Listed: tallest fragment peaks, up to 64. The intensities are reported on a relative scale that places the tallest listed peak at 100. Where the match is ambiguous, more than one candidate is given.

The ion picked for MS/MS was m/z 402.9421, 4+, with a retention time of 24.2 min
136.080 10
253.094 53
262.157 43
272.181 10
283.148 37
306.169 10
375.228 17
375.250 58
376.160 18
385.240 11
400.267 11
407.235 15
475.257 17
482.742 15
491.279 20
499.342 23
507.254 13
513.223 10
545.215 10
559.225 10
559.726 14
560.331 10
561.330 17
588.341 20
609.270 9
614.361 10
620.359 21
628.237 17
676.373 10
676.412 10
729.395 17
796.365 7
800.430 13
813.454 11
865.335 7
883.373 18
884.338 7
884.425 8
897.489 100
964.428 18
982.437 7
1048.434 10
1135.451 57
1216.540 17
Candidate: DHPYDPAHDSVLSR
Conf.: 0.99
Modifications: none
Calculated mass: 1607.7328 Da
Backbone bonds with an ion: 10 of 13
Residues the ladder does not order: D1-H2, P3-Y4, S13-R14
Peak assignments:
- 1135.451: b10
- 253.094: b2
- 262.157: y2
- 491.279: y9++
- 561.330: y5
- 628.237: b5
- 375.228: y3
- 1216.540: b11-H2O
- 482.742: y9-NH3++
- 813.454: y7
- 676.373: y6
- 513.223: b4
- 559.225: b10-H2O++
- 1048.434: b9
- 884.425: y8
- 796.365: y7-NH3
Likely also present: FYPADDVKPR, 3+, precursor 403.21. Ions: y3 400.267, y4 499.342, y5 614.361, y6 729.395, y7 800.430, y8 897.489

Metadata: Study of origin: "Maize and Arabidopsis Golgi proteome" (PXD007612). The study's record names Arabidopsis thaliana and Zea mays. The sample was digested using trypsin. The mass spectrometer used for acquisition was TripleTOF 5600.